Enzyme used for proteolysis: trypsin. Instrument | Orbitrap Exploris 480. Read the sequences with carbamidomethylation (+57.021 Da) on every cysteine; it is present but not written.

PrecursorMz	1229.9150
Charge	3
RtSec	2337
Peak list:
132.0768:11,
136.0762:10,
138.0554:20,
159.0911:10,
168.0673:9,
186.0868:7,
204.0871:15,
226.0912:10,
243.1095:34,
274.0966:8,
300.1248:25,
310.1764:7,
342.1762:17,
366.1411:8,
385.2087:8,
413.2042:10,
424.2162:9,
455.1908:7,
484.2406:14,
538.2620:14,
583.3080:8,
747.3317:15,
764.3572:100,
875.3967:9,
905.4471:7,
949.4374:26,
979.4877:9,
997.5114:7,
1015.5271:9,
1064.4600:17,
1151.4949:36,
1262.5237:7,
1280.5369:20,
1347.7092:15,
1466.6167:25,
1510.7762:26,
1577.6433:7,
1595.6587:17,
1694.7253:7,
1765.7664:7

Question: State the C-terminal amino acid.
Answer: Lysine (K).

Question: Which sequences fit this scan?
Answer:
1) NQVSLTCLVKGFYPSDIAVEWESN[+0.9840]GQPENNYK	confident, 98%

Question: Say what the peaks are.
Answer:
- 764.3572: y6
- 1151.4949: y10
- 243.1095: b2
- 949.4374: y8
- 1510.7762: b13
- 1466.6167: y12
- 1280.5369: y11
- 342.1762: b3
- 1064.4600: y9
- 1595.6587: y13
- 1347.7092: b12
- 747.3317: y6-NH3
- 484.2406: PSDIA internal
- 538.2620: y4
- 159.0911: imm(W)
- 136.0762: imm(Y)
- 413.2042: PSDI internal
- 1015.5271: b9
- 424.2162: y3
- 875.3967: y7-NH3
- 583.3080: PSDIAV internal
- 1577.6433: y13-H2O
- 1694.7253: y14
- 997.5114: b18^2+
- 186.0868: GQ internal
- 455.1908: PENN internal
- 905.4471: b16^2+
- 310.1764: y2
- 1262.5237: y11-H2O
- 1765.7664: y15